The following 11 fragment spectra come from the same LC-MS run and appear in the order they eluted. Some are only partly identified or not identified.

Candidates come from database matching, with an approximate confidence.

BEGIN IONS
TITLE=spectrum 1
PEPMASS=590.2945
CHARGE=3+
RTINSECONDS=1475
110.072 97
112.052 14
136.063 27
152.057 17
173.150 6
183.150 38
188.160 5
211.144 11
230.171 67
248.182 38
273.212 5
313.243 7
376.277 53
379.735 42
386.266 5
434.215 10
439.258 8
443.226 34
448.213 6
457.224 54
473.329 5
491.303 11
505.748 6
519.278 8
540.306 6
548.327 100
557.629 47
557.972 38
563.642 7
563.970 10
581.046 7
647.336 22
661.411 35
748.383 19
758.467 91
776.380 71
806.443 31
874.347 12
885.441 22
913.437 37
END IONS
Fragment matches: y1 at 376.277, y2 at 491.303, y3 at 548.327, y4 at 661.411, y5 at 758.467, y5 2+ at 379.735, b5 at 874.347, y6-H2O 2+ at 439.258, b3-H3PO4 at 519.278, b4-H3PO4 at 647.336, b5-H3PO4 at 776.380, b6-H3PO4 at 913.437, b6-H3PO4 2+ at 457.224, b7-H3PO4 2+ at 505.748, prec-H3PO4 3+ at 557.629, internal-PI-CO at 183.150, internal-PI at 211.144, imm. H at 110.072, intact tag at 230.171
Candidate: [TMT6plex]-YGS[Phospho]QEHPIGDK[TMT6plex], confident, 99%
Mods: a TMT 6/10/11-plex tag on the N-terminus, phosphorylation on S3 and a TMT 6/10/11-plex tag on K11
Theoretical neutral mass: 1767.8599 Da
Error: +1.0 ppm
Order taken from the database: Y1-E5

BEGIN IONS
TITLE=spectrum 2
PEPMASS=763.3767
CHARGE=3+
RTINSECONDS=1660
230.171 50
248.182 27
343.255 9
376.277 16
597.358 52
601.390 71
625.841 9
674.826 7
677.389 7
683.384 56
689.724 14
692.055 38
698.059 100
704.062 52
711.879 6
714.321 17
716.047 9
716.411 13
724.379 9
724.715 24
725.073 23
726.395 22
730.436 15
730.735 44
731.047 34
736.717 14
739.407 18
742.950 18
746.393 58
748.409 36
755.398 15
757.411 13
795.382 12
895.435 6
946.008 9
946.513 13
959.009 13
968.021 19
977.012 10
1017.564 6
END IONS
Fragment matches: y1 at 376.277, y4 at 601.390, b1 at 343.255, b10 2+ at 674.826, y13-H3PO4 2+ at 748.409, b4-H3PO4 at 597.358, b10-H3PO4 2+ at 625.841, b12-H3PO4 2+ at 711.879, b13-H3PO4 2+ at 795.382, intact tag at 230.171
Candidate: [TMT6plex]-LNAS[Phospho]PAAREEATS[Phospho]PGAK[TMT6plex], probable, 90%
Mods: a TMT 6/10/11-plex tag on the N-terminus, phosphorylation on S4, phosphorylation on S13 and a TMT 6/10/11-plex tag on K17
Theoretical neutral mass: 2287.1016 Da
Error: +2.9 ppm
Order taken from the database: N2-E10, A11-S13, P14-A16

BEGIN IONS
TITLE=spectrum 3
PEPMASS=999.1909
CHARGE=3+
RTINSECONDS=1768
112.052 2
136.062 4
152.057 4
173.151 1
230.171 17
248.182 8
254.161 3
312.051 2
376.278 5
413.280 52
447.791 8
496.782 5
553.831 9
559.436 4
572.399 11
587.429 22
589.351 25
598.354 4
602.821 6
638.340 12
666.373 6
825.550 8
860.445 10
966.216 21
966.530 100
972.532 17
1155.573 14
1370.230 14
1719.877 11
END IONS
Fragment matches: y1 at 376.278, y3 at 572.399, y5 at 825.550, y5 2+ at 413.280, y6 2+ at 496.782, y8 2+ at 602.821, y9 2+ at 638.340, b1 at 587.429, b8 2+ at 666.373, y6-H3PO4 2+ at 447.791, y8-H3PO4 2+ at 553.831, y9-H3PO4 2+ at 589.351, a1 at 559.436, prec-H3PO4 3+ at 966.530, internal-PR at 254.161, intact tag at 230.171
Candidate: [+229.1629]-K[+229.1629]PESPYGNLC[+58.0055]DAPDS[+79.9663]PRPVK[+229.1629], probable, 90%

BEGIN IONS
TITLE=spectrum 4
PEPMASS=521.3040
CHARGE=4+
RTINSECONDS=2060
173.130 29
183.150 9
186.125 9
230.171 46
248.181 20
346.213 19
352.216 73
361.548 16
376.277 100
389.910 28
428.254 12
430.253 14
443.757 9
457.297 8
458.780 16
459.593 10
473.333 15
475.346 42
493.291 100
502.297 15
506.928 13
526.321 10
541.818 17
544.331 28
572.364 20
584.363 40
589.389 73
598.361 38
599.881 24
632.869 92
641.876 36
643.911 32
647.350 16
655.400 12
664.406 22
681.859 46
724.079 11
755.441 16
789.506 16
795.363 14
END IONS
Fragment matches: y1 at 376.277, y2 at 475.346, y3 at 589.389, y5 at 789.506, b2 at 430.253, b4 2+ at 458.780, b7 2+ at 647.350, y3-NH3 at 572.364, b5-H3PO4 2+ at 493.291, b6-H3PO4 2+ at 541.818, b7-H3PO4 2+ at 598.361, b8-H3PO4 2+ at 641.876, b8-H2O 2+ at 681.859, b10-H3PO4 2+ at 755.441, internal-ISIN at 428.254, intact tag at 230.171
Candidate: [TMT6plex]-AEEK[TMT6plex]S[Phospho]PISINVK[TMT6plex], confident, 99%
Mods: a TMT 6/10/11-plex tag on the N-terminus, a TMT 6/10/11-plex tag on K4, phosphorylation on S5 and a TMT 6/10/11-plex tag on K12
Theoretical neutral mass: 2081.1742 Da
Error: +6.1 ppm
Order taken from the database: A1-E2, E3-K4, S5-I7, S8-I9

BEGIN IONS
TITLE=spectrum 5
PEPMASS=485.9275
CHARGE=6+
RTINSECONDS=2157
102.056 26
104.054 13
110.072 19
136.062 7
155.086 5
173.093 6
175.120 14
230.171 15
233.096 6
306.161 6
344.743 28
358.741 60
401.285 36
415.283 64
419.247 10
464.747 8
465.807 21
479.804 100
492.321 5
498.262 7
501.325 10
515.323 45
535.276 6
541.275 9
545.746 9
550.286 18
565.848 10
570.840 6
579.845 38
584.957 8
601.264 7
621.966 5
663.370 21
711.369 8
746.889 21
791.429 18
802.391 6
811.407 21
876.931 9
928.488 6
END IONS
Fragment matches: y1 at 175.120, y2 at 306.161, y3 at 419.247, y4 at 550.286, y5 at 663.370, y6 at 791.429, y7 at 928.488, y7 2+ at 464.747, y11 2+ at 711.369, y12 2+ at 746.889, y12 3+ at 498.262, y13 2+ at 811.407, y13 3+ at 541.275, y14 2+ at 876.931, y14 3+ at 584.957, b2 2+ at 358.741, b3 2+ at 415.283, b4 2+ at 479.804, b5 2+ at 515.323, b6 2+ at 579.845, b6-H2O 2+ at 570.840, imm. E at 102.056, imm. M at 104.054, imm. H at 110.072, intact tag at 230.171
Candidate: [TMT6plex]-EK[TMT6plex]LEAEMEAARHEHQLMLMR, confident, 99%
Mods: a TMT 6/10/11-plex tag on the N-terminus and a TMT 6/10/11-plex tag on K2
Theoretical neutral mass: 2909.5080 Da
Error: +4.6 ppm
Order taken from the database: E1-K2, A10-E13

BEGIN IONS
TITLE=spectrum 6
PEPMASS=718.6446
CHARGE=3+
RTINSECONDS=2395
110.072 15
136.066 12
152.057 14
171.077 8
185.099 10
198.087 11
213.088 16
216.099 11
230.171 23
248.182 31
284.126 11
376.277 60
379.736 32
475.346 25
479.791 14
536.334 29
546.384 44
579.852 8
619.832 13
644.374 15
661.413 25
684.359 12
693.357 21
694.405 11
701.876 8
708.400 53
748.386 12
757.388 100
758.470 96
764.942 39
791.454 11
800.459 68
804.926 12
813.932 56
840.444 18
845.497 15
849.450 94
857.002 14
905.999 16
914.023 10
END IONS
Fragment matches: y1 at 376.277, y5 at 758.470, y5 2+ at 379.736, y6 at 845.497, intact tag at 230.171
Candidate: [+229.1629]-DVEPSC[+58.0055]S[+79.9663]GS[+79.9663]SLGPDK[+229.1629], possible, 50% or [+229.1629]-DVEPS[+79.9663]C[+58.0055]S[+79.9663]GSSLGPDK[+229.1629], unlikely, 20% or [+229.1629]-DVEPS[+79.9663]C[+58.0055]SGS[+79.9663]SLGPDK[+229.1629], unlikely, 10% or [+229.1629]-DVEPSC[+58.0055]S[+79.9663]GSS[+79.9663]LGPDK[+229.1629], unlikely, 5%

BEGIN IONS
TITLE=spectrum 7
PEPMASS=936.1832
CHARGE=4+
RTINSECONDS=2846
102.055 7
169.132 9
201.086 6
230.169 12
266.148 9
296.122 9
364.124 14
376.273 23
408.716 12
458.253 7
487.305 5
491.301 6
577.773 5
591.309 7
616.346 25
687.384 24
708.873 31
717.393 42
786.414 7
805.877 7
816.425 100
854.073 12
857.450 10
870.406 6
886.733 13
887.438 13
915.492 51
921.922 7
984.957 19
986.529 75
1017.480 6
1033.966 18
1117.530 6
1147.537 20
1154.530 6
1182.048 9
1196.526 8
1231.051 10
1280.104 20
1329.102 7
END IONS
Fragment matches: y1 at 376.273, y2 at 491.301, y4 at 717.393, b3 at 487.305, b4 at 616.346, b5 at 687.384, b6 at 816.425, b7 at 915.492, b8 at 986.529, y5-H3PO4 at 786.414, y6-H3PO4 at 857.450, internal-AE at 201.086, internal-PVS[+79.9663] at 364.124, imm. E at 102.055, intact tag at 230.169
Candidate: [+229.1629]-VSAEAEVAPVS[+79.9663]PEVTQEVVEEHC[+58.0055]AS[+79.9663]PEDK[+229.1629], likely, 80% or [+229.1629]-VSAEAEVAPVSPEVT[+79.9663]QEVVEEHC[+58.0055]AS[+79.9663]PEDK[+229.1629], unlikely, 5%

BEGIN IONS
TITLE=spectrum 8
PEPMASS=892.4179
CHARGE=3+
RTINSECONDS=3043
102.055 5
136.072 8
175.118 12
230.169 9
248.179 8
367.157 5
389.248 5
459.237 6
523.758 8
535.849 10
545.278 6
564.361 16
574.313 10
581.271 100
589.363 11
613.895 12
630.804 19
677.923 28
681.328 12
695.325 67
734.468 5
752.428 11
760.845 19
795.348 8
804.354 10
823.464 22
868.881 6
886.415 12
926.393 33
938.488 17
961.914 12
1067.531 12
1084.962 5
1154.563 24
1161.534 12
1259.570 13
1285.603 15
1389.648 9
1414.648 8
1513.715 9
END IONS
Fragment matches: y1 at 175.118, y3 at 389.248, y5 at 589.363, y6 at 752.428, y7 at 823.464, y8 at 938.488, y9 at 1067.531, y10 at 1154.563, y11 at 1285.603, y12 at 1414.648, y13 at 1513.715, prec-H2O 3+ at 886.415, imm. E at 102.055, intact tag at 230.169
Candidate: [+229.1629]-IRC[+58.0055]EEEDVEMSEDAYTVLTR, probable, 90%

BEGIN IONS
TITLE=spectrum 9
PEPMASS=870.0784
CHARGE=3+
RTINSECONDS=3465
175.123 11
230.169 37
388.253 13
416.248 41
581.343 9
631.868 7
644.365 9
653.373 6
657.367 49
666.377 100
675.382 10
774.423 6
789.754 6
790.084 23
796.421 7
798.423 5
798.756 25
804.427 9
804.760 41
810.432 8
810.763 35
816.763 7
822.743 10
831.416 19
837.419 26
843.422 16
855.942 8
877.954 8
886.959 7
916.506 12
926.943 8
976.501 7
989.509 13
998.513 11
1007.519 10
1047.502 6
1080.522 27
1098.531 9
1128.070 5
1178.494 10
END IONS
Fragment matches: y6 at 657.367, b1 at 416.248, b5 at 804.427, b6 2+ at 581.343, b7 2+ at 631.868, b8-H3PO4 2+ at 666.377, a1 at 388.253, prec-H3PO4 3+ at 837.419, intact tag at 230.169
Candidate: [+229.1629]-WPFSGK[+229.1629]TS[+79.9663]PPC[+58.0055]S[+79.9663]PANLSR, probable, 85%

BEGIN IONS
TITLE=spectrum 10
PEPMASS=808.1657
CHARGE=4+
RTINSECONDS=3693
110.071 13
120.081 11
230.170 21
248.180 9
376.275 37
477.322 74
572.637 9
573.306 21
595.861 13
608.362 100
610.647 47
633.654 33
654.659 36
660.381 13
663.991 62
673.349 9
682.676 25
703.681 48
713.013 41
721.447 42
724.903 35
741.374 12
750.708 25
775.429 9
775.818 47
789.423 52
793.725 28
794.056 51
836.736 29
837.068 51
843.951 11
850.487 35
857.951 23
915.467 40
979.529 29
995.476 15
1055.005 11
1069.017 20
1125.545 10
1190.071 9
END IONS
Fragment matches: y1 at 376.275, y2 at 477.322, y3 at 608.362, y4 at 721.447, y5 at 850.487, y6 at 979.529, b3 at 573.306, b6 2+ at 595.861, b7 2+ at 660.381, b8 2+ at 724.903, b9 2+ at 789.423, b10 2+ at 857.951, b11 2+ at 915.467, b11 3+ at 610.647, b15 3+ at 794.056, b16 3+ at 837.068, y15-H2O 2+ at 1190.071, imm. H at 110.071, imm. F at 120.081, intact tag at 230.170
Candidate: [+229.1629]-DIDFLK[+229.1629]EEEHDC[+58.0055]FLEEIMTK[+229.1629], probable, 90%

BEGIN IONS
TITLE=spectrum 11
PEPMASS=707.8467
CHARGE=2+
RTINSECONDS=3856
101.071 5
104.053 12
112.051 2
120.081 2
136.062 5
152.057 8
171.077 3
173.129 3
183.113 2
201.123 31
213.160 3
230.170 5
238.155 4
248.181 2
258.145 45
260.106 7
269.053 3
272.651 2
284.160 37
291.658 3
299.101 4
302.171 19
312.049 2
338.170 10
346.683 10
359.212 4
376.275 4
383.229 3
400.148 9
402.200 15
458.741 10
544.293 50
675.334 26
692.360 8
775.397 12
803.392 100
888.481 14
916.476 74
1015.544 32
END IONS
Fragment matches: y2 at 299.101, y3 at 400.148, b1 at 359.212, b3 at 544.293, b4 at 675.334, b5 at 803.392, b6 at 916.476, b7 at 1015.544, y2-H3PO4 at 201.123, y3-H3PO4 at 302.171, a5 at 775.397, a6 at 888.481, internal-LV at 213.160, internal-QM at 260.106, internal-TS[Phospho] at 269.053, imm. Q at 101.071, imm. M at 104.053, intact tag at 230.170
Candidate: [TMT6plex]-EGQMQLVTS[Phospho]L, confident, 99%
Mods: a TMT 6/10/11-plex tag on the N-terminus and phosphorylation on S9
Theoretical neutral mass: 1413.6778 Da
Error: +0.8 ppm
Order taken from the database: G2-Q3, S9-L10

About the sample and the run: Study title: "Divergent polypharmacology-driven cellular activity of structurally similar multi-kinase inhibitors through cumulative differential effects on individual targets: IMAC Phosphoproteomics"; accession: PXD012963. Taxonomy: Homo sapiens. Sample details: strain: NCI-H1155; material: cells; health: lung cancer cell line; dose: 1 µM; time: 3 h; extract: IMAC phosphopeptide enrichment; tmt channels: DMSO vehicle, foretinib, cabozantinib (duplicates each). Proteins were subjected to digestion with trypsin. Which instrument? Q Exactive.